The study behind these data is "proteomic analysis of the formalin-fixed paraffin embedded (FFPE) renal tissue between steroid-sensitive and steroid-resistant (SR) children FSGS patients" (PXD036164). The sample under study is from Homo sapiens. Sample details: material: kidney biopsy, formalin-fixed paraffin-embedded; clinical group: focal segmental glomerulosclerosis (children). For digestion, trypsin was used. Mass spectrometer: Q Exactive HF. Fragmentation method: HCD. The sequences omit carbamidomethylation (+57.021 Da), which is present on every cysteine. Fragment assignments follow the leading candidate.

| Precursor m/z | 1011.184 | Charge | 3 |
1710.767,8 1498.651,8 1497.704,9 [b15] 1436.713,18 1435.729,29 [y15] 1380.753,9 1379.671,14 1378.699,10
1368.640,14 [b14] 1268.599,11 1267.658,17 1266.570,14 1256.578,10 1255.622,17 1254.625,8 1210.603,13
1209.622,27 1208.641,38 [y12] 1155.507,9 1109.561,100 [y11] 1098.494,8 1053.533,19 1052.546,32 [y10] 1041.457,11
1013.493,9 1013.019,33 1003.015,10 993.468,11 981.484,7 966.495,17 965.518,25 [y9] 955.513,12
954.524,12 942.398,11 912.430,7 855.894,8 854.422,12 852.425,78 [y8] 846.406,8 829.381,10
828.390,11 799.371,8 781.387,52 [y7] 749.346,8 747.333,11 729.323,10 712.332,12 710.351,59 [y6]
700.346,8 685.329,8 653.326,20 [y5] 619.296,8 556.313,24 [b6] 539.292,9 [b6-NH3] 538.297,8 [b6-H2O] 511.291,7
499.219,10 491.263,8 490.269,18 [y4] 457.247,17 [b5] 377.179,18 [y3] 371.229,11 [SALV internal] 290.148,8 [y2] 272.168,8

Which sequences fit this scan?
GQSALVGSSYM(+15.99)SALEVGGLVGSIAAGYLSDR [high]